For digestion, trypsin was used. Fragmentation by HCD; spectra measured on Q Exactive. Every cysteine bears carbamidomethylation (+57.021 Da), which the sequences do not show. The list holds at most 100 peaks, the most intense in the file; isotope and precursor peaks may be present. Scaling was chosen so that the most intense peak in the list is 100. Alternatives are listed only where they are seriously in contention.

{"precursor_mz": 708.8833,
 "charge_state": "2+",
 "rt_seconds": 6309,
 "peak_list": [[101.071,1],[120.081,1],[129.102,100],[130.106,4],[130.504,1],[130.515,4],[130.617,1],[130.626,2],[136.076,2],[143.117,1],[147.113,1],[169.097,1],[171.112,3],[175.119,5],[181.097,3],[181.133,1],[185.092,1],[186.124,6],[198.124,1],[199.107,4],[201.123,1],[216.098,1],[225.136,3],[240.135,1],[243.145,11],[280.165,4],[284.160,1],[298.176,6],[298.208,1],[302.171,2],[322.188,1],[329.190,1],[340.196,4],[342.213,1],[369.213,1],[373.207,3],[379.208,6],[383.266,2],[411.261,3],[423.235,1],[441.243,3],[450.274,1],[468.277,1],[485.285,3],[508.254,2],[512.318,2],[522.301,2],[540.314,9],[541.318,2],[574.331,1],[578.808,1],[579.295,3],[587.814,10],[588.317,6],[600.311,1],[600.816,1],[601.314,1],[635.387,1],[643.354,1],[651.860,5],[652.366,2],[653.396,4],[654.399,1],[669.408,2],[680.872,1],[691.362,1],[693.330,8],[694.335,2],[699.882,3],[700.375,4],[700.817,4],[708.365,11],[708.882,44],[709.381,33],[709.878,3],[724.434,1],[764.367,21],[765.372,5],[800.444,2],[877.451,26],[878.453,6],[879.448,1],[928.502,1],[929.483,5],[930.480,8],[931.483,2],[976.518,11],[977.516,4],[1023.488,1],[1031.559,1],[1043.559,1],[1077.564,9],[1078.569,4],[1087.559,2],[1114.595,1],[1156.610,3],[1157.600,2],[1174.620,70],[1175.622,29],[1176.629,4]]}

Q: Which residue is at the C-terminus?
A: R = arginine.

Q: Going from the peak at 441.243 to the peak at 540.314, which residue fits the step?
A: The separation is 99.071, consistent with valine (V) at residue mass 99.068.

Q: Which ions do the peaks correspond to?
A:
  175.119 y1 +R
  322.188 y2 +F
  379.208 y3 +G
  508.254 y4 +E
  693.330 y6 +NA
  764.367 y7 +A
  877.451 y8 +I
  976.518 y9 +V
  1077.564 y10 +T
  1174.620 y11 +P
  587.814 y11++
  651.860 y12++ +K
  243.145 b3 +GGK
  340.196 b4 +P
  441.243 b5 +T
  540.314 b6 +V
  653.396 b7 +I
  724.434 b8 +A
  1156.610 y11-H2O
  578.808 y11-H2O++
  643.354 y12-NH3++
  225.136 b3-H2O
  423.235 b5-H2O
  522.301 b6-H2O
  635.387 b7-H2O
  512.318 a6
  699.882 p-H2O++
  700.375 p-NH3++
  708.882 p++
  171.112 internal PT-CO
  181.097 internal PT-H2O
  186.124 internal GK
  199.107 internal PT
  201.123 internal TV
  280.165 internal PTV-H2O
  298.176 internal PTV
  411.261 internal PTVI
  120.081 Imm-F
  541.318 b6 isotope
  588.317 y11++ isotope
  652.366 y12++ isotope
  654.399 b7 isotope
  694.335 y6 isotope
  709.381 p++ isotope
  709.878 p++ 2nd isotope
  765.372 y7 isotope
  878.453 y8 isotope
  977.516 y9 isotope
  1078.569 y10 isotope
  1175.622 y11 isotope
  1176.629 y11 2nd isotope

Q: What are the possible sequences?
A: GGKPTVIANAEGFR (99%)

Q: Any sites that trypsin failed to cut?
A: Missed sites: 0.

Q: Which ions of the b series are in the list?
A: b3, b4, b5, b6, b7 and b8.

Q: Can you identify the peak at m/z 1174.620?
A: The signal at m/z 1174.620 is annotated y11: the last 11 residues (PTVIANAEGFR), charge 1+.